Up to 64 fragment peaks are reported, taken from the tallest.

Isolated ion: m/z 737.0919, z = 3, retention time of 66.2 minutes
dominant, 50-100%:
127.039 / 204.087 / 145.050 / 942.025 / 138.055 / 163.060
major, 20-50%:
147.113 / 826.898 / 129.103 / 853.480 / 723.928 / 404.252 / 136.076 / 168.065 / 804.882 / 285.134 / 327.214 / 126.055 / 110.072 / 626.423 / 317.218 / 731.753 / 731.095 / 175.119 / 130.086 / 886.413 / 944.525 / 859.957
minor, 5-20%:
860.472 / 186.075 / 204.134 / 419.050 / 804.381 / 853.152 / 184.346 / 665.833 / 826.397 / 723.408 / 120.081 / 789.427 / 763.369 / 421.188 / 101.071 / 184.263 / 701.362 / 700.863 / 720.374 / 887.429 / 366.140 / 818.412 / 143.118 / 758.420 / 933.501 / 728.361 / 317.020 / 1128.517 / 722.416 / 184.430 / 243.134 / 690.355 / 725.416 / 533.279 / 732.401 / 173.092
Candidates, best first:
#1 GIRPAINVGLSVSRVGSAAQTR [about even, 60%]
Observed mass: 2208.254 Da
Fragment annotation: [(942.025, "y19++"), (327.214, "b3"), (731.095, "precursor-H2O+++"), (175.119, "y1"), (789.427, "y8"), (101.071, "imm(Q)"), (143.118, "a2"), (933.501, "y19-NH3++"), (690.355, "y7")]

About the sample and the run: Source organism: Mus musculus. Recorded for this sample: strain: C57BL/10J; extract: SDS lysate, MED FASP LysC and trypsin digest. Digestion of the proteins employed trypsin. Instrument used: Q Exactive HF. Fragmentation used: HCD.